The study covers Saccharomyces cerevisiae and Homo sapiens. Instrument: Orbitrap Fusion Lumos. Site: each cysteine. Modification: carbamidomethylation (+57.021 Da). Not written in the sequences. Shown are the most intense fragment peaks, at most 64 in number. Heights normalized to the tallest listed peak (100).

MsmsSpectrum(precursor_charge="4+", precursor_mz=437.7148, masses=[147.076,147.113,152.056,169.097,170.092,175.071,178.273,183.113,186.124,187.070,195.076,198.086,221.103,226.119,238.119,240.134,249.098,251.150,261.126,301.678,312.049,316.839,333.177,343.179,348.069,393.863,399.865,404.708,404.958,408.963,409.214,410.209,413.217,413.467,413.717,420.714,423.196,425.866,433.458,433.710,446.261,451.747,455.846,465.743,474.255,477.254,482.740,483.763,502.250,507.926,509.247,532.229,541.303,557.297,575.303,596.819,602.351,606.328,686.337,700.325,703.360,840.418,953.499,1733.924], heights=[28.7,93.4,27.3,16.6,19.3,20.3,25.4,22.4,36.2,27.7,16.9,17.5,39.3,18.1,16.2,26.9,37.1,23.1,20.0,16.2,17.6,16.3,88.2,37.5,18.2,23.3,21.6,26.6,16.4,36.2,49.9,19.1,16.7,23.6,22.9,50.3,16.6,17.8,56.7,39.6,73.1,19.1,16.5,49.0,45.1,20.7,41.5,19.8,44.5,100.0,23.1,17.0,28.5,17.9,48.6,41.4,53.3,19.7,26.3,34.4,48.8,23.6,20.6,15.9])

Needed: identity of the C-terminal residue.
Lysine, K.

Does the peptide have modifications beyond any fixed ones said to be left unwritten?
Yes (phosphorylation on S3).

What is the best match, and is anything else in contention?
KGS[Phospho]ANEKLHQELGEK
Probability correct: 99%

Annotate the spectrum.
147.113 -> y1 | 169.097 -> b2-NH3 | 186.124 -> b2 | 333.177 -> y3 | 343.179 -> y6-H2O++ | 413.217 -> prec-H3PO4++++ | 413.467 -> prec-H3PO4++++ M+1 | 413.717 -> prec-H3PO4++++ M+2 | 420.714 -> y7++ | 433.458 -> prec-NH3++++ | 433.710 -> prec-NH3++++ M+1 | 446.261 -> y4 | 474.255 -> b9-H3PO4++ | 477.254 -> y8++ | 541.303 -> y9++ | 557.297 -> y5-H2O | 575.303 -> y5 | 596.819 -> y10-H2O++ | 686.337 -> y6-NH3 | 703.360 -> y6 | 840.418 -> y7 | 953.499 -> y8

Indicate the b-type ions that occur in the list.
b2.